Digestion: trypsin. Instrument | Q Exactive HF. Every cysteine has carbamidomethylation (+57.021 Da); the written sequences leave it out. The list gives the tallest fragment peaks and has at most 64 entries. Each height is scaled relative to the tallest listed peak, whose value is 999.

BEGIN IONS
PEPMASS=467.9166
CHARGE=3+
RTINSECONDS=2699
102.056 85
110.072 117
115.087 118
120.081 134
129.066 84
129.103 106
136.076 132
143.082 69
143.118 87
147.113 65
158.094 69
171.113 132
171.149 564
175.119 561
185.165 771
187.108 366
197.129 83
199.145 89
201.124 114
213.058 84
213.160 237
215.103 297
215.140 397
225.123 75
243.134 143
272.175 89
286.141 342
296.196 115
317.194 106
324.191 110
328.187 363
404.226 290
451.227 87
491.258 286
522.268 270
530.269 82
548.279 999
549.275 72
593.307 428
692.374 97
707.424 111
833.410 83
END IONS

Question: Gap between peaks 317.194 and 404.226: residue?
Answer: That is a gap of 87.032, so it matches serine (S) (residue mass 87.032).

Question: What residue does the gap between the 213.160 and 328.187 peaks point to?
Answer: Peak-to-peak difference 115.027; matches aspartate (D), residue mass 115.027.

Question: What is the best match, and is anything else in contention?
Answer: VIDVAAGDLGSSAAR (secure)

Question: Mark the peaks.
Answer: 115.09 AA-28 internal | 129.07 AG internal | 143.08 AA internal | 143.12 VA-28 internal | 158.09 y1-17 | 171.11 VA internal | 175.12 y1 | 185.17 a2 | 187.11 DV-28 internal | 213.16 b2 | 215.10 DV internal | 286.14 DVA internal | 317.19 y3 | 328.19 b3 | 404.23 y4 | 491.26 y5 | 530.27 y6-18 | 548.28 y6 | 833.41 y9

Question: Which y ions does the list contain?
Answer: y1, y3, y4, y5, y6 and y9.